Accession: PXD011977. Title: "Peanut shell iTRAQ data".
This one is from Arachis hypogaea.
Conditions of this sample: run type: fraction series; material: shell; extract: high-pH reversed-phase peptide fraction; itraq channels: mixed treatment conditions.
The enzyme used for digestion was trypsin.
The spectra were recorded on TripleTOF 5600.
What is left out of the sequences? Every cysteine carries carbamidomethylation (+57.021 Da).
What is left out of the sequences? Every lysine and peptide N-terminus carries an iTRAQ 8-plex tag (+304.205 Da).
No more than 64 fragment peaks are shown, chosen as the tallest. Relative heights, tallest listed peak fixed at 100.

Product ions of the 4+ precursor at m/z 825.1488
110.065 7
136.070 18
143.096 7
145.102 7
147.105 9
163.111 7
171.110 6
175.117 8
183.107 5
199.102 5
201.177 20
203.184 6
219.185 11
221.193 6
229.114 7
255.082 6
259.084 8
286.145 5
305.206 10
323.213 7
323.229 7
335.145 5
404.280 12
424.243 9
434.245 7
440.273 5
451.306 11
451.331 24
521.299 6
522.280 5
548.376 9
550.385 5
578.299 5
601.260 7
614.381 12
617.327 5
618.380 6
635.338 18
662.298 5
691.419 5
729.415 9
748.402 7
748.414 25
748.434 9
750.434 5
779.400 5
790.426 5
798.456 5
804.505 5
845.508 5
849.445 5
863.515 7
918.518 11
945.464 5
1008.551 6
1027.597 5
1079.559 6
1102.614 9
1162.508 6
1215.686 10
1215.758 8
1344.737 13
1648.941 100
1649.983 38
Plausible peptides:
- TN[Deamidated]NIVAVEFDTFTNHGYQDPDYK, 55%
- TNN[Deamidated]IVAVEFDTFTNHGYQDPDYK, 20%
These differ only in where the modification sits.
Measured neutral mass: 3296.566 Da
Identified fragments, assuming the first: 748.41 = b4; 635.34 = b3; 614.38 = y2; 918.52 = b6; 729.42 = y3; 617.33 = b3-H2O; 945.46 = y13++